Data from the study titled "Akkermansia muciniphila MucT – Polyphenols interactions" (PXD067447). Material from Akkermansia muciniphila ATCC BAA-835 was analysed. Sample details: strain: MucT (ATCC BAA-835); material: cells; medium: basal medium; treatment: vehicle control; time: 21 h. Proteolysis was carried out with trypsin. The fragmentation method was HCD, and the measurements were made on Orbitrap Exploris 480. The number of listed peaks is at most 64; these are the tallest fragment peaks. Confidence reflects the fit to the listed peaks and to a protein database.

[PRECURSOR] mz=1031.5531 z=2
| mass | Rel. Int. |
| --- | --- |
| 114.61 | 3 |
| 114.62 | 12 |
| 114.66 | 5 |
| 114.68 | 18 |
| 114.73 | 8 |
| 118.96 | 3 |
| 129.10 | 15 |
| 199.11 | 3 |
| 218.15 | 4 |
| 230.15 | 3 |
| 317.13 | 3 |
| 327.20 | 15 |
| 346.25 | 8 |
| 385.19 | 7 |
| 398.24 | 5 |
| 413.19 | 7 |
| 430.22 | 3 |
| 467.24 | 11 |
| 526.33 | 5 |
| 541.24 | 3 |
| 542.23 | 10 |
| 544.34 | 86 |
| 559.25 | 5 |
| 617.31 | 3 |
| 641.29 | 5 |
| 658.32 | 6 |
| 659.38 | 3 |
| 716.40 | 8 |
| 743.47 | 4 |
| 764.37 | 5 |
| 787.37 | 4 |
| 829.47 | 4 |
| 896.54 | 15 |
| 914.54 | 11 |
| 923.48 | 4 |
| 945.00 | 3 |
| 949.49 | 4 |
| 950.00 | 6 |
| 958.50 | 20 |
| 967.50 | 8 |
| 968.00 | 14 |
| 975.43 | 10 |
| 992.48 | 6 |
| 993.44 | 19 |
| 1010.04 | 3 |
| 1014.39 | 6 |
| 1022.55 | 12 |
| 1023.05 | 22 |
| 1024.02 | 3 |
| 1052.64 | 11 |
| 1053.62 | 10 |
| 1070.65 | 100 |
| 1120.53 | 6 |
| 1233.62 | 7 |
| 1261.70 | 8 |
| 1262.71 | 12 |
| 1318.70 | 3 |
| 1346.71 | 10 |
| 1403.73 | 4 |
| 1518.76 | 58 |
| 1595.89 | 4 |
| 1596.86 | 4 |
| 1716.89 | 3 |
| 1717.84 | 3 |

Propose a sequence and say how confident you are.
* YFRPAEVEQLLGDPTKAK (confidence 0.99)

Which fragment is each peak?
mz,ion
129.10,y1-H2O
199.11,int(PT)
218.15,y2
230.15,int(TK)
327.20,int(PTK)
346.25,y3
398.24,int(PTKA)
467.24,b3
526.33,y5-H2O
544.34,y5
617.31,b10++
659.38,y6
716.40,y7
764.37,b6
829.47,y8
949.49,b17-H2O++
950.00,b17-H2O++ M+1
958.50,b17++
992.48,b8
1022.55,p-H2O++
1023.05,p-NH3++
1120.53,b9
1233.62,b10
1346.71,b11
1403.73,b12
1518.76,b13

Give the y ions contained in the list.
y2, y3, y5, y6, y7 and y8.

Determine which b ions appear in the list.
b3, b6, b8, b9, b10, b11, b12, b13 and b17.